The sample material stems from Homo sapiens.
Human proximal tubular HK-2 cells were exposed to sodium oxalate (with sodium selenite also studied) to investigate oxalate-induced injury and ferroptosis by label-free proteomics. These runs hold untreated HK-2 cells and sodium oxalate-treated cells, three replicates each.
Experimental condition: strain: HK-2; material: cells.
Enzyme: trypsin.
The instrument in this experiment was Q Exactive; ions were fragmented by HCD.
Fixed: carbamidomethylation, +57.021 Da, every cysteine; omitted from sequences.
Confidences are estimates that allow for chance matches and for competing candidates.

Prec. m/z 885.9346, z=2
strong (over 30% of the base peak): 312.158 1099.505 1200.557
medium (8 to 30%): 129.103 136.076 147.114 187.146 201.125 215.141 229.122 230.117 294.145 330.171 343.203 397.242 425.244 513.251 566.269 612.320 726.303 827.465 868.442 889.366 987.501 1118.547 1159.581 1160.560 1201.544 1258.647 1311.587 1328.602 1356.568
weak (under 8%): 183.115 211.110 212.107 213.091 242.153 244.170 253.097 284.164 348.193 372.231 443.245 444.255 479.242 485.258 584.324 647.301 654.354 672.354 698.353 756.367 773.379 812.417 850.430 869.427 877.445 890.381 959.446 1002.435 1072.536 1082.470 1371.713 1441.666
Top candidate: EVTLQTPLYCSMNSK
Match probability: 0.99
Precursor error: +12.3 ppm
Share of listed intensity explained: 61%
Bonds covered: 12 of 14
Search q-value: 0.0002
Protein match: CD109 antigen (CD109, Q6YHK3)
Protein's organism: Homo sapiens
Peptide ends: one end was not made by the enzyme
Order taken from the database: E1-V2, N13-S14
Ion assignments: 129.103 is y(1)-18, 136.076 is immonium Y, 147.114 is y(1), 187.146 is TL-28 internal, 201.125 is a(2), 211.110 is b(2)-18, 212.107 is QT-18 internal, 215.141 is TL internal, 229.122 is b(2), 230.117 is QT internal, 242.153 is LQ internal, 312.158 is b(3)-18, 330.171 is b(3), 343.203 is TLQ internal, 348.193 is y(3), 425.244 is b(4)-18, 479.242 is y(4), 566.269 is y(5), 654.354 is b(6)-18, 672.354 is b(6), 726.303 is y(6), 812.417 is y(14)-18^2+, 889.366 is y(7), 1002.435 is y(8), 1082.470 is y(9)-17, 1099.505 is y(9), 1200.557 is y(10), 1311.587 is y(11)-17, 1328.602 is y(11)